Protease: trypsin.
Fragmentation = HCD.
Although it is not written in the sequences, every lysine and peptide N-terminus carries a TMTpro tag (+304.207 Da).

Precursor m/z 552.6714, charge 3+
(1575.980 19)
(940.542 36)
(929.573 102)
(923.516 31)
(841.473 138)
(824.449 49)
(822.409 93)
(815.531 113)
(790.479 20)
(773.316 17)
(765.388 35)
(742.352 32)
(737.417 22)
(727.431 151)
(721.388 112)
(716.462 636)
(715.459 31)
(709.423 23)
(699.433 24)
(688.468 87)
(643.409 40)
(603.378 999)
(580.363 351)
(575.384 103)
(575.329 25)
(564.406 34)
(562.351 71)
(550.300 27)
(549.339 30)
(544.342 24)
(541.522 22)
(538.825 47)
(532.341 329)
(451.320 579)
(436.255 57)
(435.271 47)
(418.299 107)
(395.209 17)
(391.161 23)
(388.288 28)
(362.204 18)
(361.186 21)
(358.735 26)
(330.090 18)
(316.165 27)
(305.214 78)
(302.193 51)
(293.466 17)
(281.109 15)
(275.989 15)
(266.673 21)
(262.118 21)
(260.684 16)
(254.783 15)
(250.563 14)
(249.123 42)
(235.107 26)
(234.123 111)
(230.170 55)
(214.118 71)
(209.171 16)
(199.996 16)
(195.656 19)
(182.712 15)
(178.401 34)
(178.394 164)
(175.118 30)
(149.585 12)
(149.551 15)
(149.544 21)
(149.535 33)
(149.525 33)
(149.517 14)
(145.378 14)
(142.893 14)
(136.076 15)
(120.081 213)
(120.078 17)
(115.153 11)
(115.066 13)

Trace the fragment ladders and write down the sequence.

The precursor, m/z 552.6714 with charge state 3+, has neutral mass 1654.992 Da.

The y ladder begins at 19.018 (water plus a proton) and is read from the C-terminus:
y1 451.320: +432.302 = K(+304.21)
y2 580.363: +129.043 = E
y3 727.431: +147.068 = F
y4 841.473: +114.042 = N
y5 940.542: +99.069 = V
Taking the last y ion from MH+ leaves 715.46 = an open gap

Reading from the N-terminal end, the b series starts at a proton (1.007):
b1 418.299: +417.292 = L/I with the terminal +304.21
b2 532.341: +114.042 = N
b3 603.378: +71.037 = A
b4 716.462: +113.084 = L/I
b5 815.531: +99.069 = V
b6 929.573: +114.042 = N
Between the last b ion and the whole peptide (MH+ - H2O): 708.42 = an open gap

The peptide matched here is INALVNFEK; its mass is calculated as 1654.990 Da. The masses do not tell L from I, so that choice is not read from the ladders.

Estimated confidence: 0.99
Matched peaks:
451.320 → y1
580.363 → y2
727.431 → y3
841.473 → y4
940.542 → y5
418.299 → b1
532.341 → b2
603.378 → b3
716.462 → b4
815.531 → b5
929.573 → b6
562.351 → y2-H2O
709.423 → y3-H2O
824.449 → y4-NH3
923.516 → y5-NH3
699.433 → b4-NH3
575.384 → a3
688.468 → a4
214.118 → internal VN
234.123 → internal NF-CO
262.118 → internal NF
361.186 → internal VNF
391.161 → internal NFE
120.081 → Imm-F
305.214 → whole tag